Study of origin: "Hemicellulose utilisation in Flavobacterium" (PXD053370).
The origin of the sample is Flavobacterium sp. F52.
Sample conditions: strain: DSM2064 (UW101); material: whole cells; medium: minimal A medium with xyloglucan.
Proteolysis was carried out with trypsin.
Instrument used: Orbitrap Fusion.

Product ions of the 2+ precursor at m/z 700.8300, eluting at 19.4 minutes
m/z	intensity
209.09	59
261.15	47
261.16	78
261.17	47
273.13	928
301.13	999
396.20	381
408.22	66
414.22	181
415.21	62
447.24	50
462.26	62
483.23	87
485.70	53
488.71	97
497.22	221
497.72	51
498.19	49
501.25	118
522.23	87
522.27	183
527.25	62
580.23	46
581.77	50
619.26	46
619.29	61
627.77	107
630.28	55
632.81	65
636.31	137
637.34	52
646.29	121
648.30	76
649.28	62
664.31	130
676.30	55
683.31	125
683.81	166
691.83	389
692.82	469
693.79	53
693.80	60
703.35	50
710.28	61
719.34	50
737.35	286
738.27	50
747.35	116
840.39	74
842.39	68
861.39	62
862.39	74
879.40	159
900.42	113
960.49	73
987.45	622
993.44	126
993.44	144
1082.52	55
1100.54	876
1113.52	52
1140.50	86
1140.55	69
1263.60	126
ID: HYLSYTNNFNK - very strong
Chemical formula: C64H89N17O19
Calculated mass: 1399.6521 Da
Precursor mass error: -4.7 ppm
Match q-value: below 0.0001
Precursor neutral mass: 1399.645 Da
Ions assigned:
* 261.15 = y2
* 273.13 = a2
* 301.13 = b2
* 396.20 = b3-H2O
* 408.22 = y3
* 414.22 = b3
* 483.23 = b4-H2O
* 488.71 = b8-NH3(2+)
* 497.22 = b8(2+)
* 501.25 = b4
* 522.27 = y4
* 619.29 = y5-NH3
* 627.77 = b10(2+)
* 636.31 = y5
* 646.29 = b5-H2O
* 664.31 = b5
* 691.83 = prec-H2O(2+)
* 719.34 = y6-H2O
* 737.35 = y6
* 747.35 = b6-H2O
* 861.39 = b7-H2O
* 879.40 = b7
* 900.42 = y7
* 987.45 = y8
* 993.44 = b8
* 1082.52 = y9-H2O
* 1100.54 = y9
* 1140.50 = b9
* 1263.60 = y10